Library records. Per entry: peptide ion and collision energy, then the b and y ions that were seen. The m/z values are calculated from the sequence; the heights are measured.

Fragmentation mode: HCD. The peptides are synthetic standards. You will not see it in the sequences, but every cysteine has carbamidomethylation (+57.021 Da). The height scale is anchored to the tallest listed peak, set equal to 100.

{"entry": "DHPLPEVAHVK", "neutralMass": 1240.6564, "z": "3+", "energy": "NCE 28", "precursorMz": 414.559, "peaks": [[147.113,7,"y(1)"],[192.124,4,"y(3)++"],[227.642,7,"y(4)++"],[246.181,12,"y(2)"],[253.093,100,"b(2)"],[277.176,12,"y(5)++"],[280.645,13,"b(5)++"],[345.166,2,"b(6)++"],[350.146,13,"b(3)"],[383.240,21,"y(3)"],[390.224,49,"y(7)++"],[446.766,3,"y(8)++"],[454.277,59,"y(4)"],[463.230,96,"b(4)"],[495.293,8,"y(9)++"],[498.749,2,"b(9)++"],[553.346,45,"y(5)"],[560.283,9,"b(5)"],[682.388,17,"y(6)"],[689.325,30,"b(6)"],[779.441,44,"y(7)"],[788.394,3,"b(7)"],[859.431,3,"b(8)"],[892.525,2,"y(8)"]]}

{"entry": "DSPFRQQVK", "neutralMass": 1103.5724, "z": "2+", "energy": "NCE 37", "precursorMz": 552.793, "peaks": [[147.113,57,"y(1)"],[203.066,26,"b(2)"],[246.181,22,"y(2)"],[300.119,1,"b(3)"],[366.177,3,"b(6)++"],[374.240,2,"y(3)"],[403.238,2,"y(6)++"],[430.206,6,"b(7)++"],[451.764,100,"y(7)++"],[495.280,59,"y(8)++"],[502.298,4,"y(4)"],[603.289,11,"b(5)"],[658.399,12,"y(5)"],[731.347,15,"b(6)"],[805.468,24,"y(6)"],[859.406,45,"b(7)"],[902.521,52,"y(7)"],[958.474,10,"b(8)"]]}

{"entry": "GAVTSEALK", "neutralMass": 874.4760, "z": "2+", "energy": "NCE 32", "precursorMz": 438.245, "peaks": [[129.066,14,"b(2)"],[147.113,13,"y(1)"],[228.134,10,"b(3)"],[260.197,12,"y(2)"],[329.182,5,"b(4)"],[331.234,14,"y(3)"],[374.216,2,"y(7)++"],[460.277,7,"y(4)"],[547.309,44,"y(5)"],[648.356,100,"y(6)"],[747.425,30,"y(7)"]]}

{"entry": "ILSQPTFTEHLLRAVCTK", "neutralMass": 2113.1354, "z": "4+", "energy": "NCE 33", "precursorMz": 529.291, "peaks": [[147.113,7,"y(1)"],[227.175,25,"b(2)"],[248.160,5,"y(2)"],[314.207,2,"b(3)"],[366.546,1,"y(9)+++"],[408.191,8,"y(3)"],[424.245,2,"y(7)++"],[442.266,1,"b(4)"],[443.243,2,"y(11)+++"],[480.787,3,"y(8)++"],[492.266,3,"y(12)+++"],[507.260,2,"y(4)"],[525.949,2,"y(13)+++"],[549.316,12,"y(9)++"],[558.299,46,"y(14)+++"],[578.297,3,"y(5)"],[613.837,9,"y(10)++"],[664.361,23,"y(11)++"],[734.398,4,"y(6)"],[737.895,34,"y(12)++"],[788.419,27,"y(13)++"],[836.946,100,"y(14)++"],[847.482,5,"y(7)"],[944.491,3,"y(16)++"],[960.566,4,"y(8)"],[1097.625,4,"y(9)"],[1226.667,2,"y(10)"],[1327.715,1,"y(11)"]]}